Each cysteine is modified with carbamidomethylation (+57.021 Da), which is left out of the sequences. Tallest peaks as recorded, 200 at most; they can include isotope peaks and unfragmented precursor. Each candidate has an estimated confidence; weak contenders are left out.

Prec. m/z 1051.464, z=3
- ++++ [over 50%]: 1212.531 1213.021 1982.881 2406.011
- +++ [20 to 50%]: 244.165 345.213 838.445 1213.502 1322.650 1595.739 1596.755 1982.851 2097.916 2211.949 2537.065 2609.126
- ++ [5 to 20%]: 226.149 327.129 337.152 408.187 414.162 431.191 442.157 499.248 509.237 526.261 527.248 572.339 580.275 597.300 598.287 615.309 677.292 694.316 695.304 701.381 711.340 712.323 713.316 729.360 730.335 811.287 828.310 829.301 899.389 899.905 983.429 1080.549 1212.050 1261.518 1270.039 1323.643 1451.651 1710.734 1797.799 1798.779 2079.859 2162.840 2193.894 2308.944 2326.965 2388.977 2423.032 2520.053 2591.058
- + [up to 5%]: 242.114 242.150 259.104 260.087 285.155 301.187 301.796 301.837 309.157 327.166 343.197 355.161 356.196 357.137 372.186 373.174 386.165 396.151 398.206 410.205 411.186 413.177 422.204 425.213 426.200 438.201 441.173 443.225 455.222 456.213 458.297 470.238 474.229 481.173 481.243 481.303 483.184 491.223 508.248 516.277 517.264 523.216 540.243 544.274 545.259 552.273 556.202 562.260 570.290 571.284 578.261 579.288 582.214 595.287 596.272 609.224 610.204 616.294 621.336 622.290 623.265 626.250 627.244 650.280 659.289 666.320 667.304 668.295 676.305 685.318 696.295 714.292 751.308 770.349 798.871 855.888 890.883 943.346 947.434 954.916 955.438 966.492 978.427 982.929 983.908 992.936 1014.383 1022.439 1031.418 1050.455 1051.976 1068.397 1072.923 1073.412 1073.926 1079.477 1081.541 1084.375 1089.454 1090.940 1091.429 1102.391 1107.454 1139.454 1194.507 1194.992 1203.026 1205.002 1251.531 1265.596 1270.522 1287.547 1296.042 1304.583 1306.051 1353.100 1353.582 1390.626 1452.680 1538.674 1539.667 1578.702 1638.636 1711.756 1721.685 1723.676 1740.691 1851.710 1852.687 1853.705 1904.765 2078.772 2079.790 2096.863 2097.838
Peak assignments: {"244.165": "y2 +PK", "345.213": "y3 +T", "458.297": "y4 +L", "572.339": "y5 +N", "701.381": "y6 +E", "838.445": "y7 +H", "966.492": "y8 +Q", "1080.549": "y9 +N", "1322.650": "y12 +GGQ", "1595.739": "y15 +GSE", "1710.734": "y16 +D", "855.888": "y16²⁺", "1797.799": "y17 +S", "899.389": "y17²⁺", "1982.881": "y19 +GQ", "2097.916": "y20 +N[Deamidated]", "2211.949": "y21 +N", "2326.965": "y22 +D", "1212.531": "y23²⁺ +P", "2609.126": "y25 +AN", "431.191": "b5", "544.274": "b6 +L", "615.309": "b7 +A", "729.360": "b8 +N", "1578.702": "y15-NH3", "890.883": "y17-NH3²⁺", "954.916": "y18-NH3²⁺", "982.929": "y19-H2O²⁺", "983.429": "y19-NH3²⁺", "2079.859": "y20-H2O", "2308.944": "y22-H2O", "2406.011": "y23-H2O", "2520.053": "y24-H2O", "2591.058": "y25-H2O", "1296.042": "y25-H2O²⁺", "1353.100": "y26-NH3²⁺", "242.114": "b3-H2O", "357.137": "b4-NH3", "413.177": "b5-H2O", "414.162": "b5-NH3", "526.261": "b6-H2O", "527.248": "b6-NH3", "597.300": "b7-H2O", "598.287": "b7-NH3", "711.340": "b8-H2O", "712.323": "b8-NH3", "516.277": "a6", "242.150": "GLA internal", "259.104": "SNG internal", "260.087": "SDG internal", "285.155": "NGL internal", "327.129": "NPD internal", "372.186": "SNGL internal", "441.173": "NPDN internal", "442.157": "PDNN[Deamidated] internal", "1323.643": "y12 iso1", "1596.755": "y15 iso1"}
Suggested sequence: ATSNGLANPDNN[Deamidated]GQSDGSEGGQNQHENLTPK
Certainty: probable, 85%
Other contenders: ATSNGLANPDN[Deamidated]NGQSDGSEGGQNQHENLTPK (unlikely, 5%)
Localization is not certain.
PTMs: deamidation on N12
Calculated monoisotopic mass: 3151.3675 Da
Share of listed intensity explained: 55%
Taxon: Sordaria macrospora
Observed mass: 3151.370 Da
Stretches of unproven order: A1-G5, G13-Q14, G17-E19, G20-Q22, P30-K31

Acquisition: Species: Sordaria macrospora. Conditions of this sample: strain: R19027 (wild type); genotype: wild type; genome: PRJNA391581; material: mycelium; time: 7 days; medium: BMM liquid medium; method: trypsin digestion, pH 8. Digested with trypsin.